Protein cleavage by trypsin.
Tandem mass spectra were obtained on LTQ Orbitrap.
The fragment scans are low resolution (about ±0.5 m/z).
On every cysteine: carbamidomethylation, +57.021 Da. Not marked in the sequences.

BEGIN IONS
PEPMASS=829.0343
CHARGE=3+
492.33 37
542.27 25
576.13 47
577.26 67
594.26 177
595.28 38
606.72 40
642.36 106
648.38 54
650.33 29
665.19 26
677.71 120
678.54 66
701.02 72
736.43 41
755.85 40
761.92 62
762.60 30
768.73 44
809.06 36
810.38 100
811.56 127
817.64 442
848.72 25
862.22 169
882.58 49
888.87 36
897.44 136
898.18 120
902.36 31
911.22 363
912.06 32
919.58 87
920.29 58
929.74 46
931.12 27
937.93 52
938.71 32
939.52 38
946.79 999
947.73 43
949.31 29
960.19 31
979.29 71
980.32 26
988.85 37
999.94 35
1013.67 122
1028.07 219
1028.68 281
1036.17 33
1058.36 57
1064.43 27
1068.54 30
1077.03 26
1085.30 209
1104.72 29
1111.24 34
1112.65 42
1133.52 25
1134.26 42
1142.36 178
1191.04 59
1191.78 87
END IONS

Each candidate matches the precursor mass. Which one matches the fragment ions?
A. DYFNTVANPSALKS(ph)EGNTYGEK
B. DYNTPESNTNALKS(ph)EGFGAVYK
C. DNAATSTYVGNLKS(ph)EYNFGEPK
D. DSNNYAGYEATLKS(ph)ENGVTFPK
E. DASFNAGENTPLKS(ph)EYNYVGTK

DSNNYAGYEATLKS(ph)ENGVTFPK, choice D. Number of matched b and y ions: 5 for A, 1 for B, 6 for C, 18 for D and 4 for E.

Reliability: fairly high, 90%
Also possible: DSNNYAGYEAT(ph)LKSENGVTFPK (very low, 5%)
Fragment assignments (best match): y17 2+ at 946.79, y16 2+ at 911.22, y18 2+ at 1028.07, b10 at 1085.30, y20 2+ at 1142.36, b15 2+ at 862.22, y17-H3PO4 2+ at 897.44, b16 2+ at 919.58, y9 at 1058.36, y6 at 648.38, b5-H2O at 576.13, y13 2+ at 736.43, y4 at 492.33, b6 at 665.19